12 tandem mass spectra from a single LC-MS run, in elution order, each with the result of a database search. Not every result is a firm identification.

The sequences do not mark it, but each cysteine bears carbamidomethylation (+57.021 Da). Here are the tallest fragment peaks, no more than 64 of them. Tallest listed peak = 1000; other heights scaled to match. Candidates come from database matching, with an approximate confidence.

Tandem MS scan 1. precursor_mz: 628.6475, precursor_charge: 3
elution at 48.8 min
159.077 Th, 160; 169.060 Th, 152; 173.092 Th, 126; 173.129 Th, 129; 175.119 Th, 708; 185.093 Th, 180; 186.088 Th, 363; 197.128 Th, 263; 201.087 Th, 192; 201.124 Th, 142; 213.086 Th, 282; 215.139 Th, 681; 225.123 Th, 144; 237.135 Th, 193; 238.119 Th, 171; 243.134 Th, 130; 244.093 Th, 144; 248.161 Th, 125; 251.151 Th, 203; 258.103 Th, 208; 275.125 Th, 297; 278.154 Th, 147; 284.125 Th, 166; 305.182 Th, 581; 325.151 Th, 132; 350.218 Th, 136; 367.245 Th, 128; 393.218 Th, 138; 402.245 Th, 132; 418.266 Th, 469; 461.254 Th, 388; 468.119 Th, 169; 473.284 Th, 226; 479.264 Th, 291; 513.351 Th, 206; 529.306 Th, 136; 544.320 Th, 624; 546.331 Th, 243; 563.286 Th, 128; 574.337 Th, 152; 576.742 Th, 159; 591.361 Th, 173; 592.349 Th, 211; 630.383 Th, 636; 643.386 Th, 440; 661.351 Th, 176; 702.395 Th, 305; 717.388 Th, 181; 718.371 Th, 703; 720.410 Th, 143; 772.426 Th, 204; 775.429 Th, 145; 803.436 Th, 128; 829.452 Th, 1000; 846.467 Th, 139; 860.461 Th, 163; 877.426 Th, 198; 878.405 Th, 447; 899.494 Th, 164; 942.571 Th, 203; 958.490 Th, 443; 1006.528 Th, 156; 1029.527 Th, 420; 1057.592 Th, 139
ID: EIVHLQTGQCGN[Deamidated]QIGTK (confident)
Molecular formula: C78H130N24O28S; Matched intensity: 36%; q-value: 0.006
Interpreted peaks: 248.161 = y2, 305.182 = y3, 418.266 = y4, 546.331 = y5, 661.351 = y6, 718.371 = y7, 878.405 = y8, 243.134 = b2, 479.264 = b4, 592.349 = b5, 720.410 = b6, 1006.528 = b9, 201.124 = y4-NH3^2, 529.306 = y5-NH3, 225.123 = b2-H2O, 461.254 = b4-H2O, 574.337 = b5-H2O, 702.395 = b6-H2O, 803.436 = b7-H2O, 860.461 = b8-H2O, 215.139 = a2, 350.218 = int. IVH

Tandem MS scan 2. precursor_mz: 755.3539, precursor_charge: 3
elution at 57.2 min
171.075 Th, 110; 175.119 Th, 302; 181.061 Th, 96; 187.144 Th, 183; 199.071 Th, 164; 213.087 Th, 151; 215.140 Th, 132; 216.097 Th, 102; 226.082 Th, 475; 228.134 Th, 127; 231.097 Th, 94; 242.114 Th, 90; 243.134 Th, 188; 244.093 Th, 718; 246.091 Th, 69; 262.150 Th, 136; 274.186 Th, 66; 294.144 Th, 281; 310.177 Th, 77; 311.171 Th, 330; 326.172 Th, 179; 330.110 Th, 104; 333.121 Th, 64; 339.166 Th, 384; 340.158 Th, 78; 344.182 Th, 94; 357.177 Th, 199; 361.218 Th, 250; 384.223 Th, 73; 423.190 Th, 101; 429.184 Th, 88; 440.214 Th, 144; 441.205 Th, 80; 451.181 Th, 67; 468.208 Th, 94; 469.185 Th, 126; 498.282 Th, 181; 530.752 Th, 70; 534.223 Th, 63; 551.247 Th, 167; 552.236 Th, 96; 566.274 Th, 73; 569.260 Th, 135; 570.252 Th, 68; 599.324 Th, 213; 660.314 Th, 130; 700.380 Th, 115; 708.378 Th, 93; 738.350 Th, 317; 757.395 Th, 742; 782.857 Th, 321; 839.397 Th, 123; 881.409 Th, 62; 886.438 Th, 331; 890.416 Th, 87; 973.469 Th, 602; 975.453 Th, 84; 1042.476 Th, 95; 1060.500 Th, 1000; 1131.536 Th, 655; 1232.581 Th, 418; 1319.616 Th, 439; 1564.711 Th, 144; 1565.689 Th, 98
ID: ENLEAFGGMSLASAEGTTHSVR (probable)
Molecular formula: C94H150N28O35S; Matched intensity: 36%
Interpreted peaks: 175.119 = y1, 274.186 = y2, 361.218 = y3, 498.282 = y4, 599.324 = y5, 700.380 = y6, 757.395 = y7, 886.438 = y8, 244.093 = b2, 357.177 = b3, 1564.711 = b16, 881.409 = y18-NH3^2, 226.082 = b2-H2O, 339.166 = b3-H2O, 468.208 = b4-H2O, 469.185 = b4-NH3, 216.097 = a2, 246.091 = int. GGM, 333.121 = int. GGMS

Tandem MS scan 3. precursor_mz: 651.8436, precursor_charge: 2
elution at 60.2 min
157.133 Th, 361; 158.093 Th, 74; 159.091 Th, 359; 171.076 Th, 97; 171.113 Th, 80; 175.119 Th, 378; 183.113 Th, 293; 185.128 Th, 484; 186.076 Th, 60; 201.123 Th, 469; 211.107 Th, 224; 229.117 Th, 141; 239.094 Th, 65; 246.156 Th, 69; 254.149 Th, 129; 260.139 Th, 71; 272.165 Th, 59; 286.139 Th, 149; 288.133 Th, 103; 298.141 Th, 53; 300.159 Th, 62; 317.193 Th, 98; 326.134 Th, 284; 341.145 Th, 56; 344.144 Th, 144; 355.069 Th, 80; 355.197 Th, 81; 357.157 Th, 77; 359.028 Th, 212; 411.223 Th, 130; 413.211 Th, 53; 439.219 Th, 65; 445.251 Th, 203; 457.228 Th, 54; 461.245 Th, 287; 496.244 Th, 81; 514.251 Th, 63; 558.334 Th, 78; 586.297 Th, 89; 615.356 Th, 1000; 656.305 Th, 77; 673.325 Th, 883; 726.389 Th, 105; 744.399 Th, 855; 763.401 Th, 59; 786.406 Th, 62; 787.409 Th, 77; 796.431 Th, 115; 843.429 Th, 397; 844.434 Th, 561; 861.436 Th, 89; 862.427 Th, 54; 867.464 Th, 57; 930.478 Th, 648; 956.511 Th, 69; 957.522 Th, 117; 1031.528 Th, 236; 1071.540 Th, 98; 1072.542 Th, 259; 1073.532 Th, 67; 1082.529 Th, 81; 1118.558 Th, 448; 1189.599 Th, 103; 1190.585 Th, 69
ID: EVDIGIPDQTGR isolated at M+3 (probable)
Molecular formula: C54H90N16O21; Matched intensity: 41%
Interpreted peaks: 175.119 = y1, 461.245 = y4, 673.325 = y6, 786.406 = y7, 843.429 = y8, 956.511 = y9, 1071.540 = y10, 229.117 = b2, 344.144 = b3, 457.228 = b4, 514.251 = b5, 158.093 = y1-NH3, 656.305 = y6-NH3, 413.211 = y8-H2O^2, 211.107 = b2-H2O, 326.134 = b3-H2O, 439.219 = b4-H2O, 496.244 = b5-H2O, 201.123 = a2, 286.139 = int. DIG, 341.145 = int. PDQ, 787.409 = y7 isotope, 844.434 = y8 isotope, 957.522 = y9 isotope, 1072.542 = y10 isotope

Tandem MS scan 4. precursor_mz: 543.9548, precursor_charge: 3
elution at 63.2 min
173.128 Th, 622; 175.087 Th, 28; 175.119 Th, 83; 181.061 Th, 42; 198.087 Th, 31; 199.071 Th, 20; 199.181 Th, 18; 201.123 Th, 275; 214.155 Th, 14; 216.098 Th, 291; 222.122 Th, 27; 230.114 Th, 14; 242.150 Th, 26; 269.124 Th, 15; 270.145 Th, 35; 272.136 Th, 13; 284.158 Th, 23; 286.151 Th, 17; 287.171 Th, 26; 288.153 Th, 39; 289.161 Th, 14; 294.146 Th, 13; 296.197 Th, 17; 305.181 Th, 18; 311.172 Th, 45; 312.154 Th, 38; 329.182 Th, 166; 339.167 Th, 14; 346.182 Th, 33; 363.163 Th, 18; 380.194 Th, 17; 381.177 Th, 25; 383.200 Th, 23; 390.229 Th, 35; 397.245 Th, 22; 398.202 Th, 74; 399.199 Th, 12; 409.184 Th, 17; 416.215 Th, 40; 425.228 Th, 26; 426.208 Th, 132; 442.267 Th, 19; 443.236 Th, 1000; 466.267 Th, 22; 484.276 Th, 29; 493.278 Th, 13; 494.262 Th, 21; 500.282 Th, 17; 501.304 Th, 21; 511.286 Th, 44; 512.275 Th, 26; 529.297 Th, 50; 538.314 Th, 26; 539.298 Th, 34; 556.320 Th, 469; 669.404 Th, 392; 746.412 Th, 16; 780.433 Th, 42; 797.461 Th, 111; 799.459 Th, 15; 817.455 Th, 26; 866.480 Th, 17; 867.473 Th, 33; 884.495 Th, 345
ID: LLFVLPEAGGGGGDGGGR isolated at M+1 (unlikely)
Interpreted peaks: 175.119 = y1, 289.161 = y3, 346.182 = y4, 409.184 = y11^2, 272.136 = y3-NH3, 199.181 = a2

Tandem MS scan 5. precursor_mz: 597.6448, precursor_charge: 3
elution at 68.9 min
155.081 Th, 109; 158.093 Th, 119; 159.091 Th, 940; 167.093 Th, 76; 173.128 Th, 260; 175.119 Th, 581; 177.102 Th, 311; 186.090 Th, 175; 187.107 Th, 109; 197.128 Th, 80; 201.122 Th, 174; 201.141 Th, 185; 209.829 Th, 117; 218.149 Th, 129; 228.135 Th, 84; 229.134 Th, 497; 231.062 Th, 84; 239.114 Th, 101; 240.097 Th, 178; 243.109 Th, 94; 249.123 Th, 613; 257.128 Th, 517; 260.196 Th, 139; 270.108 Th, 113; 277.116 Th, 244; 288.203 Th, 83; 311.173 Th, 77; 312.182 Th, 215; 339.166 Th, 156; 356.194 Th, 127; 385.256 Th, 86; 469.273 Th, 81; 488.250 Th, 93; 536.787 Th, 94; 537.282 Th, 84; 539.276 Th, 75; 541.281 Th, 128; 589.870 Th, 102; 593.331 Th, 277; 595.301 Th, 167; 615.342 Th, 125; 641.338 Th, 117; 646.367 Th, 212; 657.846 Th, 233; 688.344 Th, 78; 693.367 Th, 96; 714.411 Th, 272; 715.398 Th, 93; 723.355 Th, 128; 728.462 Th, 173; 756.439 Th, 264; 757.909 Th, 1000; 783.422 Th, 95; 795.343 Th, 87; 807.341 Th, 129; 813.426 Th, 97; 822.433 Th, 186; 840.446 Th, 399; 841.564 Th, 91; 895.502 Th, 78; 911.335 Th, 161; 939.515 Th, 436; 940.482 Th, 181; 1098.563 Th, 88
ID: FESLELCRPVLSQGR (confident)
Molecular formula: C77H127N23O24S; Matched intensity: 30%
Interpreted peaks: 175.119 = y1, 756.439 = y7, 536.787 = y9^2, 593.331 = y10^2, 657.846 = y11^2, 757.909 = y13^2, 822.433 = y14^2, 277.116 = b2, 158.093 = y1-NH3, 895.502 = y8-NH3, 813.426 = y14-H2O^2, 249.123 = a2

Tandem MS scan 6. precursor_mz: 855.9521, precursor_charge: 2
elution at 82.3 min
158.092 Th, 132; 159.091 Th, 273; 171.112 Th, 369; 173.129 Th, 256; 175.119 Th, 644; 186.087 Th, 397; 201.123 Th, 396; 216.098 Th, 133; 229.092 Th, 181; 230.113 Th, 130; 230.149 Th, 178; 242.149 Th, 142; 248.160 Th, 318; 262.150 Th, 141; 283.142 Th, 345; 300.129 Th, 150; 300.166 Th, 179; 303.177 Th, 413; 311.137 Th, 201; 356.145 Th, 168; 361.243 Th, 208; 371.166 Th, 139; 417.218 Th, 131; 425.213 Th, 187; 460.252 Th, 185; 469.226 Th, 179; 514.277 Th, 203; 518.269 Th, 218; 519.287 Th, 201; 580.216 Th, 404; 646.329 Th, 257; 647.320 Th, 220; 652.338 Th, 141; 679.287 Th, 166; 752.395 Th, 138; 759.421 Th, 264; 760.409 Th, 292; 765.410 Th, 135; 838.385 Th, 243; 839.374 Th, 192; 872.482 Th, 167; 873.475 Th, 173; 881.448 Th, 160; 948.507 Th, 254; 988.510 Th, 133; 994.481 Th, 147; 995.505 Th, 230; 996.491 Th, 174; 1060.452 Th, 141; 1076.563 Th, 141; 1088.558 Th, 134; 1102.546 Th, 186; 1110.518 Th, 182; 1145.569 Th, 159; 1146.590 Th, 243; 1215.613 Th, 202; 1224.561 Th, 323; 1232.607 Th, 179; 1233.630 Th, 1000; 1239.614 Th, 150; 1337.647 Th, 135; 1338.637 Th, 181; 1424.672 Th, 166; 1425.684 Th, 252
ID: KTFTPEEISSMVLTK (possible)
Interpreted peaks: 248.160 = y2, 361.243 = y3, 765.410 = y7, 1233.630 = y11, 230.149 = b2, 1215.613 = y11-H2O, 460.252 = b4-H2O, 1102.546 = b10-H2O

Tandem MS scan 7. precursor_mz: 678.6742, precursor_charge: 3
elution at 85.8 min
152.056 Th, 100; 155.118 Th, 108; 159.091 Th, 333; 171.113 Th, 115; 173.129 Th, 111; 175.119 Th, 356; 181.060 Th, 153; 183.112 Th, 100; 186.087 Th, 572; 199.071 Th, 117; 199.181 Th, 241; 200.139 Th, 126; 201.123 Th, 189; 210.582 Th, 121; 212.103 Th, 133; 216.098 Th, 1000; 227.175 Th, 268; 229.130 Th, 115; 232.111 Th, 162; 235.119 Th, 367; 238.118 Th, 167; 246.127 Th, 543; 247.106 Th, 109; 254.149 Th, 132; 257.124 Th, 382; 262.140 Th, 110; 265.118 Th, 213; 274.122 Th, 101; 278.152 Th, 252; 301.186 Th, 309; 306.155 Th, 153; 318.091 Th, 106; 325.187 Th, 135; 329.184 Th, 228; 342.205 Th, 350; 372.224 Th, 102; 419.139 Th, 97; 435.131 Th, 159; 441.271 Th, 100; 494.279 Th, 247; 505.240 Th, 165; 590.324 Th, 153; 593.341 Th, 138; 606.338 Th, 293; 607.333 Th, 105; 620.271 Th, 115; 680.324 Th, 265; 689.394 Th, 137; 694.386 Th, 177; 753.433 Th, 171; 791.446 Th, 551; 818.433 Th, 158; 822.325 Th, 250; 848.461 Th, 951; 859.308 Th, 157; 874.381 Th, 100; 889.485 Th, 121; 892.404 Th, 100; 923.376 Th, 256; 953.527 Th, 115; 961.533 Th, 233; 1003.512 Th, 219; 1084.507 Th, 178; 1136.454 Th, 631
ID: SQILLDVKPWDDETDMK isolated at M+1 (unlikely)
Interpreted peaks: 278.152 = y2, 1136.454 = y9, 216.098 = b2, 329.184 = b3, 199.071 = b2-NH3, 301.186 = a3, 159.091 = W immonium

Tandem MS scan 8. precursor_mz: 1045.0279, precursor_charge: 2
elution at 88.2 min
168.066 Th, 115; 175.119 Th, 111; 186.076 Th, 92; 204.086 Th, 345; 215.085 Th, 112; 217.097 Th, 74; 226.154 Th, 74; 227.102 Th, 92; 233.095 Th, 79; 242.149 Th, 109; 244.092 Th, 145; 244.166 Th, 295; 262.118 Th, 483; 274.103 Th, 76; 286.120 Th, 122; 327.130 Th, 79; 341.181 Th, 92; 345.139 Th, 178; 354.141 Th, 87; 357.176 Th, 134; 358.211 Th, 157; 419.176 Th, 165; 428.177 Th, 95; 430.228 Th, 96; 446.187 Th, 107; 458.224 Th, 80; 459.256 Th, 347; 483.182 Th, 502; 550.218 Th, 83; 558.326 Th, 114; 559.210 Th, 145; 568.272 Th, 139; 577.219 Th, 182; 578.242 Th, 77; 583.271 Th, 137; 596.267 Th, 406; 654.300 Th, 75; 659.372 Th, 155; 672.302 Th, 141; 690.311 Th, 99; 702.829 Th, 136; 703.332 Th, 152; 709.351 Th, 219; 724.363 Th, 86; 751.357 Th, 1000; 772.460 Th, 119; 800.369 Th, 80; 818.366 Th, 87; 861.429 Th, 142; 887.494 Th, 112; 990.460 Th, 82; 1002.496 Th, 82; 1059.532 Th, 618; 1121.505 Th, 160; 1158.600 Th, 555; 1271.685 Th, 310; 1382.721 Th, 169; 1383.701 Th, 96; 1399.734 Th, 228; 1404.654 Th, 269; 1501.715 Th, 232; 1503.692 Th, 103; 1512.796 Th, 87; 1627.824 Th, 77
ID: MTAGTN[Deamidated]IQIVGDDLTVTNPK (confident)
Molecular formula: C88H149N23O33S; Matched intensity: 44%; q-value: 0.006
Interpreted peaks: 244.166 = y2, 358.211 = y3, 459.256 = y4, 558.326 = y5, 659.372 = y6, 772.460 = y7, 887.494 = y8, 1002.496 = y9, 1059.532 = y10, 1158.600 = y11, 1271.685 = y12, 1399.734 = y13, 1627.824 = y15, 233.095 = b2, 577.219 = b6, 690.311 = b7, 818.366 = b8, 226.154 = y2-H2O, 341.181 = y3-NH3, 1382.721 = y13-NH3, 215.085 = b2-H2O, 286.120 = b3-H2O, 559.210 = b6-H2O, 672.302 = b7-H2O, 800.369 = b8-H2O, 274.103 = int. GTN[Deamidated], 345.139 = int. AGTN[Deamidated], 357.176 = int. N[Deamidated]IQ, 458.224 = int. TN[Deamidated]IQ

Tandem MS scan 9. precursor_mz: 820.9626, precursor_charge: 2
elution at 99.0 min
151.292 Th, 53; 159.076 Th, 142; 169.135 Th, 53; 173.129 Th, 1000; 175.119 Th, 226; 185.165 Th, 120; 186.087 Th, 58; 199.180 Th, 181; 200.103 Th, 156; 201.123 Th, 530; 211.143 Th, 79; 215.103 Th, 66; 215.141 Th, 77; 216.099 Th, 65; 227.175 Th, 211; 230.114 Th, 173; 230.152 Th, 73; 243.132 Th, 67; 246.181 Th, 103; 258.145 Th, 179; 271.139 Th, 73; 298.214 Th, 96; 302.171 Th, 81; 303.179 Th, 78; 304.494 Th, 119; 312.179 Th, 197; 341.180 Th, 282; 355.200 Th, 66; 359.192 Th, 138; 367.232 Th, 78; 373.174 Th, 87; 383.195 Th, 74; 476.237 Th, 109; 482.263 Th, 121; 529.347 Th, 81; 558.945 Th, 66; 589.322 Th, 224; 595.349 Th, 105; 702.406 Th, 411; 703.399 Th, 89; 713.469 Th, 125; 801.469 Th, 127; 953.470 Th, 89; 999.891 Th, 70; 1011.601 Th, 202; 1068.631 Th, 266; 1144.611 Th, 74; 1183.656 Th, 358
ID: TVTGVN[Deamidated]GPLVILDDVK (probable)
Molecular formula: C73H125N17O25; Matched intensity: 66%
Interpreted peaks: 246.181 = y2, 476.237 = y4, 589.322 = y5, 702.406 = y6, 801.469 = y7, 1011.601 = y9, 1068.631 = y10, 1183.656 = y11, 201.123 = b2, 302.171 = b3, 359.192 = b4, 341.180 = b4-H2O, 173.129 = a2, 159.076 = int. TG, 199.180 = int. IL-CO, 211.143 = int. PL, 215.103 = int. VN[Deamidated], 227.175 = int. IL, 258.145 = int. VTG, 367.232 = int. GPLV, 373.174 = int. TGVN[Deamidated], 383.195 = int. N[Deamidated]GPL

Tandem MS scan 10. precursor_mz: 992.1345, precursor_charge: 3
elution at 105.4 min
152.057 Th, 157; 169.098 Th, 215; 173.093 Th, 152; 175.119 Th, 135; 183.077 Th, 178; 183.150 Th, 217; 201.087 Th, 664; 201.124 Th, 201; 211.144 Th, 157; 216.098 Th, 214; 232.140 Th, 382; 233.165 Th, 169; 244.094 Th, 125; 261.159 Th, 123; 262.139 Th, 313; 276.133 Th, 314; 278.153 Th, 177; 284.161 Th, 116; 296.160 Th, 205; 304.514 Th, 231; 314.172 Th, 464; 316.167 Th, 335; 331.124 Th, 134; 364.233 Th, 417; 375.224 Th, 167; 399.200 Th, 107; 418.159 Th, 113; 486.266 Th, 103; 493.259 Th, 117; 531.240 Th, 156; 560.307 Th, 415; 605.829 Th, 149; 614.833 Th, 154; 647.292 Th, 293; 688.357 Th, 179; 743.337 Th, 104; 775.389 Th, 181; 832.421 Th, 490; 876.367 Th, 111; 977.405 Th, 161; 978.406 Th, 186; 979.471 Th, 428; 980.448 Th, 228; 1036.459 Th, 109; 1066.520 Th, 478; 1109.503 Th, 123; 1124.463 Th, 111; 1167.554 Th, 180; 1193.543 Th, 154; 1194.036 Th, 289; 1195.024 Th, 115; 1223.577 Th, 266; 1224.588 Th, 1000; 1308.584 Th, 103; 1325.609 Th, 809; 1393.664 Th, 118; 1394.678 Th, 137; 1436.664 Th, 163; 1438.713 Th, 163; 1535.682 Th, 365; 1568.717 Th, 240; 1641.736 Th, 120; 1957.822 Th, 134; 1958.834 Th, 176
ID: EALFQPSFLGMEACGIHETTYNSIMK (possible)
Interpreted peaks: 278.153 = y2, 1223.577 = y10, 1393.664 = y12, 1193.543 = y21^2, 201.087 = b2, 314.172 = b3, 1535.682 = y13-H2O, 183.077 = b2-H2O, 296.160 = b3-H2O, 173.093 = a2, 1194.036 = y21^2 isotope, 1394.678 = y12 isotope

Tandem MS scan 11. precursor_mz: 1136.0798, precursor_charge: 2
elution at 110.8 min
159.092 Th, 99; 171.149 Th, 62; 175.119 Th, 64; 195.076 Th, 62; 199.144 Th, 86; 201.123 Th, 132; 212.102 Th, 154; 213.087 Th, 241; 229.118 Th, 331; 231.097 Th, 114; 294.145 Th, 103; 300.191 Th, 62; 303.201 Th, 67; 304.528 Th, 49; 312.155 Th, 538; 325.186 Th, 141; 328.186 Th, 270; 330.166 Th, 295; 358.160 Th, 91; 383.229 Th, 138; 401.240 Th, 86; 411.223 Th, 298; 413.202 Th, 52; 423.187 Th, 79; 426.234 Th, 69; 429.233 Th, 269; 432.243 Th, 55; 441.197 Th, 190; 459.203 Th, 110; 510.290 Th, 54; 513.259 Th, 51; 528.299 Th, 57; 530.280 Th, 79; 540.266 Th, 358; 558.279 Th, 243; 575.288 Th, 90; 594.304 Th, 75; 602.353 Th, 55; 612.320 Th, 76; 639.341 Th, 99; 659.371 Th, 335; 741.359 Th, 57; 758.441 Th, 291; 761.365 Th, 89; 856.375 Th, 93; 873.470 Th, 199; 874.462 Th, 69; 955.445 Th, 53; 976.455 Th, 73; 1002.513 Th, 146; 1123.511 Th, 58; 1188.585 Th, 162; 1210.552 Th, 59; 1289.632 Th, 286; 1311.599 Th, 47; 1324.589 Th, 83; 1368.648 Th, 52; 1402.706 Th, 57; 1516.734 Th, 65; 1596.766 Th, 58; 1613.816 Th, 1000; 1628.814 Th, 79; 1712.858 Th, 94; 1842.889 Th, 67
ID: ETVVEVPNITWQ[Deamidated]DVGGLEGVK isolated at M+1 (probable)
Molecular formula: C101H160N24O35; Matched intensity: 77%
Interpreted peaks: 303.201 = y3, 432.243 = y4, 602.353 = y6, 659.371 = y7, 758.441 = y8, 873.470 = y9, 1002.513 = y10, 1188.585 = y11, 1289.632 = y12, 1402.706 = y13, 1516.734 = y14, 1613.816 = y15, 1712.858 = y16, 231.097 = b2, 330.166 = b3, 429.233 = b4, 558.279 = b5, 528.299 = y5-NH3, 1596.766 = y15-NH3, 213.087 = b2-H2O, 312.155 = b3-H2O, 411.223 = b4-H2O, 540.266 = b5-H2O, 639.341 = b6-H2O, 401.240 = a4, 530.280 = a5, 171.149 = int. VV-CO, 199.144 = int. VV, 201.123 = int. TV, 212.102 = int. PN, 229.118 = int. VE, 300.191 = int. TVV, 325.186 = int. PNI, 328.186 = int. VVE, 426.234 = int. PNIT, 741.359 = int. PNITWQ[Deamidated], 159.092 = W immonium

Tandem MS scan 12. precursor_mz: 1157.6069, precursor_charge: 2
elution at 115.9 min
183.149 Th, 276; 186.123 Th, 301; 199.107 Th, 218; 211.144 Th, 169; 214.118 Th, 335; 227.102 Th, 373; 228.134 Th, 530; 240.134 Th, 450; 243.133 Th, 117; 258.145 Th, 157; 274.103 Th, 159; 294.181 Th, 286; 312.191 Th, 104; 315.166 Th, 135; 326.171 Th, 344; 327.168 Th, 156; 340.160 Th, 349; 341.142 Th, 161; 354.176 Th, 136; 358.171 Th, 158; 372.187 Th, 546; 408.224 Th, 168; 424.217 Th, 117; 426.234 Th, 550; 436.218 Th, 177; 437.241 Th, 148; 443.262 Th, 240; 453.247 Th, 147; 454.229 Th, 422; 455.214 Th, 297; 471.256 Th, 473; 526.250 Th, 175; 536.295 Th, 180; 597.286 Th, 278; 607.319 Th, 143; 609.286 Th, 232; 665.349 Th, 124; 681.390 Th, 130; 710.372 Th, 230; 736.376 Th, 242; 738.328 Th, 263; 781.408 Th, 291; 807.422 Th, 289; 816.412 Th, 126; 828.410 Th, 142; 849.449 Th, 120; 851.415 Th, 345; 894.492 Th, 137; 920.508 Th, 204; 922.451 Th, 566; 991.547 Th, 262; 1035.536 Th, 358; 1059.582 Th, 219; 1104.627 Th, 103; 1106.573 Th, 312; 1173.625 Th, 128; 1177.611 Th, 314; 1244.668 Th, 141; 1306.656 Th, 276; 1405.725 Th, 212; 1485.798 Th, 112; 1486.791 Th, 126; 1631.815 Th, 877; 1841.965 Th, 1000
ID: SGELEAQLLQANPILEAFGNAK isolated at M+1 (likely)
Interpreted peaks: 607.319 = y6, 849.449 = y8, 1059.582 = y10, 1173.625 = y11, 1244.668 = y12, 1485.798 = y14, 274.103 = b3, 828.410 = b8, 315.166 = y3-NH3, 372.187 = y4-NH3, 1486.791 = y14 isotope

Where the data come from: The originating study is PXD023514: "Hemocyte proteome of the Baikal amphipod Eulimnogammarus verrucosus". Sample details: organism: Eulimnogammarus verrucosus; material: hemocytes. Proteins were subjected to digestion with trypsin. The mass spectrometer was Q Exactive.